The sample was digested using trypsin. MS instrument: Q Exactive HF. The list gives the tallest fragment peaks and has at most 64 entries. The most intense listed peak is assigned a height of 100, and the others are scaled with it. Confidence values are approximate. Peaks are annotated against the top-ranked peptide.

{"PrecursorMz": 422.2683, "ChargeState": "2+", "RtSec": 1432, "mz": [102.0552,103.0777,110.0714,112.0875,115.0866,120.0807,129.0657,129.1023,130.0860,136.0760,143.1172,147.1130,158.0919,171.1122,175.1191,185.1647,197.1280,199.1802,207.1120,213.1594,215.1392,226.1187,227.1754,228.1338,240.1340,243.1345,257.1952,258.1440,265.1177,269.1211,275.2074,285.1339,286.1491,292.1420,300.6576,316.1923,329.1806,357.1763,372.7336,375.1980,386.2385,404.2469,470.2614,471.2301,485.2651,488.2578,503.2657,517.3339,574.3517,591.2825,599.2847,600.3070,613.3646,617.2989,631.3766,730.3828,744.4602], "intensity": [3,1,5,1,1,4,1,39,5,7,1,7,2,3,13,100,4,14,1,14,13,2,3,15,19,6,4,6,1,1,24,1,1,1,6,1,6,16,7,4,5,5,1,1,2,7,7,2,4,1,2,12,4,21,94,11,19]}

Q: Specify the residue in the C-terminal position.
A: That is lysine (K).

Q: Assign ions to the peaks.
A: 147.1130 y(1) +K, 275.2074 y(2) +K, 404.2469 y(3) +E, 517.3339 y(4) +L, 574.3517 y(5) +G, 631.3766 y(6) +G, 316.1923 y(6)^2, 744.4602 y(7) +I, 372.7336 y(7)^2, 213.1594 b(2) +VI, 129.1023 y(1)-18, 130.0860 y(1)-17, 257.1952 y(2)-18, 386.2385 y(3)-18, 613.3646 y(6)-18, 185.1647 a(2), 143.1172 internal IG-28, 171.1122 internal IG, 215.1392 internal LE-28, 228.1338 internal IGG, 240.1340 internal EK-18, 243.1345 internal LE, 258.1440 internal EK, 357.1763 internal GGLE, 102.0552 Imm-E

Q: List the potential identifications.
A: VIGGLEKK [99%]

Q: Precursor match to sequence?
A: The m/z calculates to 422.2686, so the error is -0.6 ppm.

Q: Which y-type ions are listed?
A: y1, y2, y3, y4, y5, y6 and y7.

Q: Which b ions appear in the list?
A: b2.